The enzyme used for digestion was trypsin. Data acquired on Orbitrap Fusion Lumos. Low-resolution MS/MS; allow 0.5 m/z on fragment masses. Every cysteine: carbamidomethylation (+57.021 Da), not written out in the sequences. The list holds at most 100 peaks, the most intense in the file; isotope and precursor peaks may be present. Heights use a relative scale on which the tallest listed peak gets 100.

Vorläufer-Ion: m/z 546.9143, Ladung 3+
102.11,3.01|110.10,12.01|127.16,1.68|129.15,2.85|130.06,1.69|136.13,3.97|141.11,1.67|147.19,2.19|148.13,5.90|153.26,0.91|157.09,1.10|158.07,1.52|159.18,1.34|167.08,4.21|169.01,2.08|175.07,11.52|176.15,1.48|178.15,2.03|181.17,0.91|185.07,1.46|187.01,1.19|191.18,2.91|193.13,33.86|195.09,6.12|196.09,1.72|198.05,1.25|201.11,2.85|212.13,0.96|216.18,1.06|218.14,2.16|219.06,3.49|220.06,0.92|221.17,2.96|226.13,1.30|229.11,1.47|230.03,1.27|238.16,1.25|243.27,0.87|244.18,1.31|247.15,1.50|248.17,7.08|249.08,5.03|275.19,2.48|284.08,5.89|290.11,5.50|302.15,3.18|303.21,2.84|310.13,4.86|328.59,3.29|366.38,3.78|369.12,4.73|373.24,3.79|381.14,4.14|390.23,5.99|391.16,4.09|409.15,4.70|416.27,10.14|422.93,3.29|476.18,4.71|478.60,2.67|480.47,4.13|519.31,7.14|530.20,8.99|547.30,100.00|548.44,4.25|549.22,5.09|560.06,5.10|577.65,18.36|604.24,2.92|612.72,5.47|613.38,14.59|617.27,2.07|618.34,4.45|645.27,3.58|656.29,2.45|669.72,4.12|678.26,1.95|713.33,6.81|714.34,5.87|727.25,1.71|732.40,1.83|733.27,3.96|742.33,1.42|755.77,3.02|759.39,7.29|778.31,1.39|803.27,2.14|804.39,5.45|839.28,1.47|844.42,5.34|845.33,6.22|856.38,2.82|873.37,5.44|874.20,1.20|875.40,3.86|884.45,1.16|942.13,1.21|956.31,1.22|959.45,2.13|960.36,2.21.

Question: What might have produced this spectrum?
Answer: EGDLAGHDMGHESKR 99%

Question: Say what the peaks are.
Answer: 102.11 (a1); 110.10 (imm(H)); 157.09 (y1-H2O); 158.07 (y1-NH3); 169.01 (b2-H2O); 175.07 (y1); 187.01 (b2); 284.08 (b3-H2O); 302.15 (b3); 303.21 (y2); 373.24 (y3-NH3); 390.23 (y3); 409.15 (y11^3+); 422.93 (y7^2+); 480.47 (y8^2+); 519.31 (y4); 549.22 (y9^2+); 577.65 (y10^2+); 612.72 (y11^2+); 656.29 (y5); 713.33 (y6); 733.27 (b14^2+); 844.42 (y7); 959.45 (y8)

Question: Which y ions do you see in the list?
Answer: y1, y2, y3, y4, y5, y6, y7, y8, y9, y10 and y11.

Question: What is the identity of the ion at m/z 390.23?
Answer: m/z 390.23 represents y3, namely the last 3 residues (SKR), charge 1+.